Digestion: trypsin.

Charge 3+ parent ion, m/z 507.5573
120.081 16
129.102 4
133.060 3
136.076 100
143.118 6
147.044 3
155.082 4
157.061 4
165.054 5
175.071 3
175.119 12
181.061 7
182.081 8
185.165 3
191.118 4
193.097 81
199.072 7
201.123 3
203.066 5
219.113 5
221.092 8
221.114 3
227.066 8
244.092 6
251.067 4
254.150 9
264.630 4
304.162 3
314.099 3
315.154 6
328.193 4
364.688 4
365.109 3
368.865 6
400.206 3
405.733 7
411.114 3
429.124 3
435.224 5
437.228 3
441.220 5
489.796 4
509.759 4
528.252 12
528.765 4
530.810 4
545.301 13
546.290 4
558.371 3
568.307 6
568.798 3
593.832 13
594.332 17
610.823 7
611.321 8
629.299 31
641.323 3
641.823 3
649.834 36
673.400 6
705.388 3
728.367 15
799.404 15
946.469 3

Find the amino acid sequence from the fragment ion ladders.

Taking the precursor at m/z 507.5573 with its charge of 3+, we get a neutral mass of 1519.650 Da.

The y series is read from the C-terminus and starts from water plus a proton (19.018):
y1 175.119: +156.101 = R
y2 304.162: +129.043 = E
y3 441.220: +137.058 = H
y4 528.252: +87.032 = S
y5 629.299: +101.047 = T
y6 728.367: +99.068 = V
y7 799.404: +71.037 = A
y8 946.469: +147.065 = F
Intact peptide (MH+) less the final y ion: 574.19 = a gap, left open

Together the steps give [574.19 Da]FAVTSHER, with each open stretch written as its mass.

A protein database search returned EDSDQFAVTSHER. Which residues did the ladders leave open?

The gap of 574.19 is EDSDQ, calculated 574.187.
Peptide mass: 1519.654 Da (calculated).

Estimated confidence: 99%
Annotation: immonium F at 120.081, y1 at 175.119, y3^2 at 221.114, b2-H2O at 227.066, y4^2 at 264.630, y2 at 304.162, b3-H2O at 314.099, y5^2 at 315.154, y6^2 at 364.688, y7^2 at 400.206, b4-H2O at 429.124, y3 at 441.220, y4 at 528.252, y9-H2O^2 at 528.765, y5 at 629.299, y6 at 728.367, y7 at 799.404, y8 at 946.469